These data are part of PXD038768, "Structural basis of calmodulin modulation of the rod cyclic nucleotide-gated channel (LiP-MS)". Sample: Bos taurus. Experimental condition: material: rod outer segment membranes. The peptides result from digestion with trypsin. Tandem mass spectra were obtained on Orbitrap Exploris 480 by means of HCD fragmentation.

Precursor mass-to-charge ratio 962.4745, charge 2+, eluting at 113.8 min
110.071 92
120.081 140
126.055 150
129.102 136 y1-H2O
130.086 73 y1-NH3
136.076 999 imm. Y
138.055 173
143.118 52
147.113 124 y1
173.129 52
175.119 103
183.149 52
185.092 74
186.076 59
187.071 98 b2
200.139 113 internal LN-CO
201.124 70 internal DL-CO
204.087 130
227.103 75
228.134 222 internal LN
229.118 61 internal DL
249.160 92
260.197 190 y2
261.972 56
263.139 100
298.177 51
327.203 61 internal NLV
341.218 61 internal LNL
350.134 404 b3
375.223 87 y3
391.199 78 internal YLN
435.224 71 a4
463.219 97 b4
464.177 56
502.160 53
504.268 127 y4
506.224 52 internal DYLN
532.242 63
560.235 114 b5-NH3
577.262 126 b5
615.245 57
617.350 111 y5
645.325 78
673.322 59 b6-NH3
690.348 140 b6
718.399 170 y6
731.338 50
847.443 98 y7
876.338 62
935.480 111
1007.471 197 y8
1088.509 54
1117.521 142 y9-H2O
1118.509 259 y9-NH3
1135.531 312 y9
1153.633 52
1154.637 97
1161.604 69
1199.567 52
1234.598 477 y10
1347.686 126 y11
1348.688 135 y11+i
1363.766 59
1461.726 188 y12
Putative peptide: ADYLNLVQC(+57.02)ETLEDLK
How sure: 0.99
PTMs: carbamidomethylation on C9; Chemical formula: C83H134N20O30S; Calculated monoisotopic mass: 1922.9295 Da; Precursor error: +2.5 ppm; Intensity explained: 71%; Bond coverage: 14 of 15; Taxon: Bos taurus; Neutral mass: 1922.934 Da